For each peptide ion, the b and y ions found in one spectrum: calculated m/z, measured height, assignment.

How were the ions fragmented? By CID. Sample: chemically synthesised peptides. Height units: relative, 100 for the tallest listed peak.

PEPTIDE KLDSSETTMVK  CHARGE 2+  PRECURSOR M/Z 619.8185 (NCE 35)
```text
242.186[7.45] <b2>
246.181[9.48] <y2>
266.142[1.03] <b5^2+>
330.664[0.34] <b6^2+>
357.213[17.16] <b3>
377.222[5.16] <y3>
398.199[2.01] <y7^2+>
441.715[1.18] <y8^2+>
444.245[2.50] <b4>
478.269[6.74] <y4>
497.232[3.37] <b9^2+>
499.229[0.32] <y9^2+>
546.766[5.04] <b10^2+>
555.771[1.21] <y10^2+>
579.317[16.25] <y5>
660.320[8.14] <b6>
708.360[10.16] <y6>
761.368[3.22] <b7>
795.392[12.10] <y7>
862.415[10.73] <b8>
882.424[47.75] <y8>
993.456[23.99] <b9>
997.451[100.00] <y9>
1092.524[34.84] <b10>
1110.535[82.47] <y10>
```

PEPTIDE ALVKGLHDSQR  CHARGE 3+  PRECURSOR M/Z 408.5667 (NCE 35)
```text
185.128[48.22] <b2>
195.608[0.69] <y3^2+>
206.650[0.09] <b4^2+>
235.160[0.99] <b5^2+>
253.122[3.72] <y4^2+>
284.197[5.89] <b3>
291.702[0.80] <b6^2+>
321.651[1.52] <y5^2+>
390.210[58.06] <y3>
406.704[1.86] <y7^2+>
412.292[0.88] <b4>
417.745[0.37] <b8^2+>
469.313[1.82] <b5>
505.237[100.00] <y4>
525.291[5.09] <b10^2+>
576.828[21.70] <y10^2+>
582.397[15.22] <b6>
642.295[18.32] <y5>
719.456[0.80] <b7>
755.379[2.49] <y6>
812.401[30.54] <y7>
834.483[0.20] <b8>
921.515[0.43] <b9>
940.496[0.30] <y8>
```

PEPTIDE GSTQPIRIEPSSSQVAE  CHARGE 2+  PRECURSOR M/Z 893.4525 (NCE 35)
```text
318.166[0.92] <y3>
374.167[0.75] <b4>
427.248[0.22] <b8^2+>
446.225[1.49] <y4>
471.220[0.44] <b5>
533.257[1.91] <y5>
540.296[0.52] <b10^2+>
584.304[2.94] <b6>
601.804[0.27] <y11^2+>
620.289[1.51] <y6>
627.328[0.70] <b12^2+>
658.346[1.00] <y12^2+>
670.844[1.46] <b13^2+>
706.873[4.12] <y13^2+>
707.321[3.39] <y7>
734.873[17.88] <b14^2+>
740.405[7.34] <b7>
770.902[8.96] <y14^2+>
784.407[100.00] <b15^2+>
804.373[65.82] <y8>
819.926[77.54] <b16^2+>
821.426[3.63] <y15^2+>
853.489[13.73] <b8>
864.942[0.24] <y16^2+>
933.416[6.21] <y9>
982.532[89.99] <b9>
1046.500[3.14] <y10>
1079.584[3.35] <b10>
1166.616[5.38] <b11>
1202.601[9.93] <y11>
1253.648[6.19] <b12>
1315.685[0.66] <y12>
1340.680[5.58] <b13>
1412.738[14.09] <y13>
1468.739[7.41] <b14>
1540.797[0.21] <y14>
1567.807[1.01] <b15>
1638.845[0.05] <b16>
1641.844[0.01] <y15>
1728.876[0.01] <y16>
```

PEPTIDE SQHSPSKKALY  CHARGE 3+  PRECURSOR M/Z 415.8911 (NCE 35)
```text
177.082[0.13] <b3^2+>
182.081[28.49] <y1>
216.098[19.59] <b2>
220.598[0.25] <b4^2+>
247.652[0.41] <y4^2+>
269.124[1.24] <b5^2+>
295.165[4.40] <y2>
311.700[1.75] <y5^2+>
312.640[0.78] <b6^2+>
353.157[6.01] <b3>
355.216[0.89] <y6^2+>
366.202[1.59] <y3>
440.189[5.36] <b4>
447.258[20.14] <y8^2+>
476.254[6.47] <b9^2+>
494.297[5.73] <y4>
515.788[100.00] <y9^2+>
532.796[37.82] <b10^2+>
537.242[1.02] <b5>
579.817[1.95] <y10^2+>
622.392[3.12] <y5>
624.274[1.49] <b6>
709.424[1.79] <y6>
752.369[0.91] <b7>
806.477[9.64] <y7>
880.464[0.20] <b8>
893.509[1.25] <y8>
951.501[0.08] <b9>
```

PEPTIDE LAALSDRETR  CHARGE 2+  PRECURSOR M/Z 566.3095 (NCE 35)
```text
175.119[5.01] <y1>
185.128[7.10] <b2>
256.166[9.14] <b3>
276.167[73.73] <y2>
338.672[0.13] <y5^2+>
364.208[0.37] <b7^2+>
369.250[5.02] <b4>
382.188[1.55] <y6^2+>
405.209[13.71] <y3>
428.730[0.63] <b8^2+>
438.730[2.68] <y7^2+>
456.282[2.47] <b5>
474.249[5.58] <y8^2+>
479.254[0.78] <b9^2+>
509.767[6.37] <y9^2+>
561.310[9.78] <y4>
571.309[0.90] <b6>
676.337[1.05] <y5>
727.410[5.34] <b7>
763.369[1.74] <y6>
856.452[100.00] <b8>
876.453[0.64] <y7>
947.490[0.59] <y8>
957.500[7.81] <b9>
1018.528[0.05] <y9>
```

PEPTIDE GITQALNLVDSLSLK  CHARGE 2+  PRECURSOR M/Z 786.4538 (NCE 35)
```text
260.197[4.64] <y2>
272.160[2.52] <b3>
347.229[33.08] <y3>
381.224[0.25] <y7^2+>
400.219[2.34] <b4>
460.313[10.56] <y4>
471.256[15.64] <b5>
547.345[28.39] <y5>
551.329[0.88] <y10^2+>
584.340[26.34] <b6>
586.848[0.68] <y11^2+>
650.877[15.78] <y12^2+>
662.372[86.72] <y6>
698.383[9.43] <b7>
701.401[44.65] <y13^2+>
757.943[2.22] <y14^2+>
761.440[76.03] <y7>
811.467[23.12] <b8>
874.524[41.87] <y8>
910.536[32.62] <b9>
988.567[100.00] <y9>
1025.563[16.20] <b10>
1101.651[71.24] <y10>
1112.595[8.17] <b11>
1172.688[42.55] <y11>
1225.679[25.42] <b12>
1300.747[7.01] <y12>
1312.711[8.37] <b13>
1401.795[2.43] <y13>
1425.795[9.41] <b14>
```